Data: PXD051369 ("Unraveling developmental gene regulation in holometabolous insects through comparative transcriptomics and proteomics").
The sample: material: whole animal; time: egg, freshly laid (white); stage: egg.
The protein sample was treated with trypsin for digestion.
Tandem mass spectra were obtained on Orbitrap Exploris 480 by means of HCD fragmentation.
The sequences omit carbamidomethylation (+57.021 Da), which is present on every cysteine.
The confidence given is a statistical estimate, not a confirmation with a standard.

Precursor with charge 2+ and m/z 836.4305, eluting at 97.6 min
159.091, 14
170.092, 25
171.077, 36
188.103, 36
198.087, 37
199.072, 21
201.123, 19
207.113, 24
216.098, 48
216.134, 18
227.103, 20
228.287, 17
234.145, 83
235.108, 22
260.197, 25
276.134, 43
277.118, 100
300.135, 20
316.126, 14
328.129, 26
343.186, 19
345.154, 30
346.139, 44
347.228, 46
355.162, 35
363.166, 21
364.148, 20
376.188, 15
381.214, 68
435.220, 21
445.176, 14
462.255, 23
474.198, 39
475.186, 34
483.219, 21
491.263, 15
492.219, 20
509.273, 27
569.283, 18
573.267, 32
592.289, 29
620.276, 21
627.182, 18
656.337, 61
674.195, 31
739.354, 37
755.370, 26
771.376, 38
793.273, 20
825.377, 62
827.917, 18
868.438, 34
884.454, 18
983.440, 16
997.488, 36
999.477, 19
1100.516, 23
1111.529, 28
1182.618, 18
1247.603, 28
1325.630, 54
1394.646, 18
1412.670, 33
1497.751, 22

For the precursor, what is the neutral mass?
It is 1670.846 Da, since (m/z − 1.00728) × 2 gives that value.

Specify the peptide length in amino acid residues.
13 residues in total.

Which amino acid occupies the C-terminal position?
Lysine, K.

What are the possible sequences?
RWPEWLENVDSIK - 99%

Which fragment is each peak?
m/z 159.091: W immonium
m/z 260.197: y2+
m/z 343.186: b2+
m/z 347.228: y3+
m/z 462.255: y4+
m/z 569.283: b4+
m/z 656.337: y11-H2O++
m/z 755.370: b5+
m/z 827.917: precursor-NH3++
m/z 868.438: b6+
m/z 997.488: b7+
m/z 1111.529: b8+
m/z 1325.630: b10+
m/z 1394.646: b11-H2O+
m/z 1412.670: b11+
m/z 1497.751: y12-H2O+

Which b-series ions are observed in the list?
b2, b4, b5, b6, b7, b8, b10 and b11.

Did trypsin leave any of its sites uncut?
missed=1; after R1.